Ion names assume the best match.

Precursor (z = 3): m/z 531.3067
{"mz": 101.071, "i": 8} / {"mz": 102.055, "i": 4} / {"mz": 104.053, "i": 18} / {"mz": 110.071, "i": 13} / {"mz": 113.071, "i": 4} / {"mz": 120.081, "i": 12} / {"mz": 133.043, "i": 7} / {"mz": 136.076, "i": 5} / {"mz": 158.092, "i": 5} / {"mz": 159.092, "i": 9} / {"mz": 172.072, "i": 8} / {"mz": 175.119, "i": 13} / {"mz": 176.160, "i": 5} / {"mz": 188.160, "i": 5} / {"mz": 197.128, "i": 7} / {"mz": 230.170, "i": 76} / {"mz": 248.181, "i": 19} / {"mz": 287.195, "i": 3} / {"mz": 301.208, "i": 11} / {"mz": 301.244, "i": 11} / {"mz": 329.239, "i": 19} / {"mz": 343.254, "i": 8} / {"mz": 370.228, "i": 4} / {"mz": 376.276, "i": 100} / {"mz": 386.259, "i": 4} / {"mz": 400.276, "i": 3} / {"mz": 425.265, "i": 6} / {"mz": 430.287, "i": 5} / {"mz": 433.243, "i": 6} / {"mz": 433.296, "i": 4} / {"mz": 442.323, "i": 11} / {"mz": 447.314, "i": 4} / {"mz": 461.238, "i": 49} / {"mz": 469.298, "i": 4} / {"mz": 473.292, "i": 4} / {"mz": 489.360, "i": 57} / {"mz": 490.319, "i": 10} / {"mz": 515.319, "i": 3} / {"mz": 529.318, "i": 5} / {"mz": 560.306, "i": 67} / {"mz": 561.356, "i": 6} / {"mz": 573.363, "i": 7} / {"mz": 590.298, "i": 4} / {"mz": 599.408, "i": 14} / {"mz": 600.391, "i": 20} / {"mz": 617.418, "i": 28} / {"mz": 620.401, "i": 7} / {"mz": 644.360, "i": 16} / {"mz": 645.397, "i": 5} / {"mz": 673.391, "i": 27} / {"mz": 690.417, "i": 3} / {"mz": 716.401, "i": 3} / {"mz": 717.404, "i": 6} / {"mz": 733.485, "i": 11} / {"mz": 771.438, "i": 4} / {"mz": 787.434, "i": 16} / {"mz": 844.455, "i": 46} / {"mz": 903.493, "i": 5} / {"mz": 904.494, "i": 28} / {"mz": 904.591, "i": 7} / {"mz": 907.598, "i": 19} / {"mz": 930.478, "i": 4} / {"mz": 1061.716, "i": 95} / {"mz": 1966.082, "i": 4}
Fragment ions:
376.28: y1
489.36: y2
617.42: y3
301.21: b1
461.24: b2
560.31: b3
673.39: b4
787.43: b5
844.46: b6
599.41: y3-H2O
600.39: y3-NH3
433.24: a2
645.40: a4
172.07: int. NG
101.07: immonium Q
104.05: immonium M
133.04: immonium C(cam)
230.17: intact tag
Assignment: (+229.16)-AC(+57.02)VINGMQLK(+229.16) [0.99]
Theoretical neutral mass: 1590.8991 Da | Precursor mass error: -0.6 ppm | Bond coverage: 9 of 9 | Order taken from the database: none

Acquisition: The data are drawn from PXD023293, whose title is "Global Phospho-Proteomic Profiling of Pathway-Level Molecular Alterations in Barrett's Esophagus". Source species: Homo sapiens. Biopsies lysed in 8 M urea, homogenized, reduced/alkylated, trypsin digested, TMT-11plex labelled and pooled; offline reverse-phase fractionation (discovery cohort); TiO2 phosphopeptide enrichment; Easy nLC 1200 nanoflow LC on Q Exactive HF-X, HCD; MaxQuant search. Sample conditions: material: esophageal biopsy; multiplexed: Barrett's esophagus, paired adjacent normal and non-Barrett's control biopsies. Digestion of the proteins employed trypsin. Recorded on Q Exactive HF-X. Processing: isotope clusters collapsed and converted to charge 1; other peaks left as measured.